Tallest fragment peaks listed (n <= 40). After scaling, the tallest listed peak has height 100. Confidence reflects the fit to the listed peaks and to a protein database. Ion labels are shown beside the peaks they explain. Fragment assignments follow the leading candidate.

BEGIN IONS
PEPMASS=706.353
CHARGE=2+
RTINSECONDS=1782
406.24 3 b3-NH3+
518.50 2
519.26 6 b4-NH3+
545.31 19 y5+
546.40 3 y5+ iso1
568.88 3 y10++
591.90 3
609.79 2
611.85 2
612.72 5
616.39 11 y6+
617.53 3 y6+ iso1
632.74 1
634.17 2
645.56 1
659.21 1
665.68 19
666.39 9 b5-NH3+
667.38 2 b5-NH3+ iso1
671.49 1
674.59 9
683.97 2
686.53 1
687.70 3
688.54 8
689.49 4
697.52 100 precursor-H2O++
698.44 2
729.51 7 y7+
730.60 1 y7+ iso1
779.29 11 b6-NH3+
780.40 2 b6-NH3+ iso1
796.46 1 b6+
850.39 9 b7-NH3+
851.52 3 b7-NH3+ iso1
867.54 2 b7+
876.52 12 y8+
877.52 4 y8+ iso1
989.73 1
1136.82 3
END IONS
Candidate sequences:
1. QM(+15.99)FIM(+15.99)LAPTAEK (99%)
Theoretical neutral mass: 1410.6887 Da
Bonds covered: 5 of 11
Protein match: Translation initiation factor IF-3 (infC, P65139)
Position in protein: 164-175
Observed mass: 1410.691 Da
Stretches of unproven order: Q1-M2, F3-I4, P8-K12

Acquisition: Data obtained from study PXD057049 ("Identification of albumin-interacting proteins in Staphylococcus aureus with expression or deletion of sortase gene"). The sample was obtained from Staphylococcus aureus. The sample: genotype: wild type; treatment: albumin bait; extract: albumin pull-down. Proteins were proteolysed with trypsin. Acquired on LTQ Orbitrap Elite with CID. Expect fragment mass errors of up to 0.5 m/z.